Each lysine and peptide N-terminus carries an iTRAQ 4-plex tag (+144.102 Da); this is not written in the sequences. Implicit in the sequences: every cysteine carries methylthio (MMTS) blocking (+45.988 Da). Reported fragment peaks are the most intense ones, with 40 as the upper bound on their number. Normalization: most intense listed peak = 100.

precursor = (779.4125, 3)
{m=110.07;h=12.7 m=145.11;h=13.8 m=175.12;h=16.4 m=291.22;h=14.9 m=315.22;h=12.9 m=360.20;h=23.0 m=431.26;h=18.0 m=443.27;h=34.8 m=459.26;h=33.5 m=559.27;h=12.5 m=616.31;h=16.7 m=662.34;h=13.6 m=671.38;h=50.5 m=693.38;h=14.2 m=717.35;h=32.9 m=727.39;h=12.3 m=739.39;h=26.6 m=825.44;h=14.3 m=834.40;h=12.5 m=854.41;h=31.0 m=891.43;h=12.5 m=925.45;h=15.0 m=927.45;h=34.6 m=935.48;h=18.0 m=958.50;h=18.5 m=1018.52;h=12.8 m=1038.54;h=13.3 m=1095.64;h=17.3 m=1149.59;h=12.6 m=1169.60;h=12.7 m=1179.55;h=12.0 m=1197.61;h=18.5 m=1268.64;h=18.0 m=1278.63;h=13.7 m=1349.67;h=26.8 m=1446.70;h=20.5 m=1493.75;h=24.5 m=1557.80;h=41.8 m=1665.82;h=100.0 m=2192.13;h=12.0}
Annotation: 175.12 [y1]; 315.22 [b2]; 443.27 [b3]; 671.38 [b5]; 739.39 [y6]; 854.41 [y7]; 1197.61 [y10]; 1268.64 [y11]; 1493.75 [y13-H2O]; 1665.82 [y15]
Assignment: GLQIDPGSRAETLDQAAFFR
Assignment confidence: 0.90
Molecular formula: C100[13C]3H162N29[15N]O32
Monoisotopic mass: 2335.2042 Da
Bonds covered: 8 of 19
Protein match: Ribosomal RNA small subunit methyltransferase A (rsmA, B5EL84)
Location: 237-256
Protein's organism: Acidithiobacillus ferrooxidans

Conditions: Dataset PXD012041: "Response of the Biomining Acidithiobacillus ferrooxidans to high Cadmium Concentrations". The biological material was derived from Acidithiobacillus ferrooxidans ATCC 53993. Cells washed, sonicated; proteins precipitated, reduced (TCEP), alkylated (MMTS), trypsin-digested, iTRAQ 4-plex labelled (114 control, 115 adapted 100 mM CdSO4, 116 75 mM CdSO4 shock), pooled; nanoLC C18 250 min gradient, TripleTOF 5600 IDA. Conditions of this sample: strain: ATCC 53993; material: cells; itraq mix: control (114), adapted to 100 mM CdSO4 (115), 60 min shock in 75 mM CdSO4 (116). The protease used was trypsin. Instrument for these spectra: TripleTOF 5600.